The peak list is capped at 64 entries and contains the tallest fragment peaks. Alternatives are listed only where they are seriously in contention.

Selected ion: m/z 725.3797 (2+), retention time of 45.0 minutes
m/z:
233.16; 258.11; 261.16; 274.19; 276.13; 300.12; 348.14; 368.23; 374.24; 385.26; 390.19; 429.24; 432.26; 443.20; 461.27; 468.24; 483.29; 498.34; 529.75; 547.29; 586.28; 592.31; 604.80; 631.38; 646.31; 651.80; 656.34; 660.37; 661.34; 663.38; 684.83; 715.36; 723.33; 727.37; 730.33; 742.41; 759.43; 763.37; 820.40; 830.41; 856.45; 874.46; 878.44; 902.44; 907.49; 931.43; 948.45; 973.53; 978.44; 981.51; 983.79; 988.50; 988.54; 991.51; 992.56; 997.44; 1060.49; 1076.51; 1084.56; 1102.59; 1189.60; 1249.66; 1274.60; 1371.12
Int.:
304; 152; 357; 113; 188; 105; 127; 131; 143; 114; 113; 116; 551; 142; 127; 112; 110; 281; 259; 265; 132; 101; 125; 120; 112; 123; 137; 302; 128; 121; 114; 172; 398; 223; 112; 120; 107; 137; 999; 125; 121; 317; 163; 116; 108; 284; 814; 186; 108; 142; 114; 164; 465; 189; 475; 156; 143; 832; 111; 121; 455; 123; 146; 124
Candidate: LFLQQC(cam)IDGTVR [secure]
Modified residues: carbamidomethylation on C6; Elemental formula: C63H104N18O19S; Calculated mass: 1448.7446 Da; Precursor mass error: +0.2 ppm; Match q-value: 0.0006; Observed mass: 1448.745 Da
Peaks accounted for: 274.19 is y2 | 432.26 is y4 | 547.29 is y5 | 660.37 is y6 | 820.40 is y7 | 948.45 is y8 | 1076.51 is y9 | 1189.60 is y10 | 261.16 is b2 | 374.24 is b3 | 931.43 is y8-NH3 | 529.75 is y9-H2O 2+ | 233.16 is a2

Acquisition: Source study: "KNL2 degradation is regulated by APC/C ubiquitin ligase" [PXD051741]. The sample was taken from Arabidopsis thaliana. Recorded for this sample: extract: IgG bead affinity purification, in-gel tryptic digest. Protease used: trypsin. The instrument used was maXis.